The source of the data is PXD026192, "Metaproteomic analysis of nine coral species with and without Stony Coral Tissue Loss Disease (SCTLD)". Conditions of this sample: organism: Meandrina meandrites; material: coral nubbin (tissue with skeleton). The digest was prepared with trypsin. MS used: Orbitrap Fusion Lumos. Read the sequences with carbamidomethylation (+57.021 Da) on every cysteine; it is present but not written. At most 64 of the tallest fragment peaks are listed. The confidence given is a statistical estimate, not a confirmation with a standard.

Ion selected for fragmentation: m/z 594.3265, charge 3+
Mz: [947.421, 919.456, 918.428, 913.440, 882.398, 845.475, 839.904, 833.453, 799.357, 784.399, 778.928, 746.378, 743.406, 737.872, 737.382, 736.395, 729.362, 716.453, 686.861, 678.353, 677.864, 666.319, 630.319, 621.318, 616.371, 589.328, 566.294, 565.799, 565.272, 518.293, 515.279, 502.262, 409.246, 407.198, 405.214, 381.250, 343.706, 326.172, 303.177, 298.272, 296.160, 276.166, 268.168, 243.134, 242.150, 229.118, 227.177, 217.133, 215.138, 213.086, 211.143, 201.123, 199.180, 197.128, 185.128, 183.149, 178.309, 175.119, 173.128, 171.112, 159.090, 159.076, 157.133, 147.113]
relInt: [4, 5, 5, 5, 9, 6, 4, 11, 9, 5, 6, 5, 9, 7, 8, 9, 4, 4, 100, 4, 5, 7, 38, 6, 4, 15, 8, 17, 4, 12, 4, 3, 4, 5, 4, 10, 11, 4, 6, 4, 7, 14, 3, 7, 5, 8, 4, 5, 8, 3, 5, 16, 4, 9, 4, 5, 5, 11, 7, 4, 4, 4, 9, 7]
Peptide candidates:
1) (pyro)-QIAILETVEDIQNRR, 99%
Modified residues: cyclisation to pyroglutamate on the N-terminus | Chemical formula: C76H129N23O26 | Precursor mass error: +5.5 ppm | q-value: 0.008 | Order not shown by the fragments: Q1-I2, V8-D10, I11-R14
Matched peaks: {"y1": 175.119, "y5^2": 343.706, "y8^2": 515.279, "y9^2": 565.799, "y10^2": 630.319, "y11^2": 686.861, "y12^2": 743.406, "y13^2": 778.928, "b3": 296.160, "b4": 409.246, "y6-NH3": 784.399, "y7-NH3": 913.440, "y10-H2O^2": 621.318, "y11-H2O^2": 677.864, "y11-NH3^2": 678.353, "a2": 197.128, "a3": 268.168, "a4": 381.250, "internal IA-CO": 157.133, "internal TV-CO": 173.128, "internal IA": 185.128, "internal IL-CO": 199.180, "internal TV": 201.123, "internal LE-CO": 215.138, "internal IL": 227.177, "internal VE": 229.118, "internal IQ": 242.150, "internal LE": 243.134}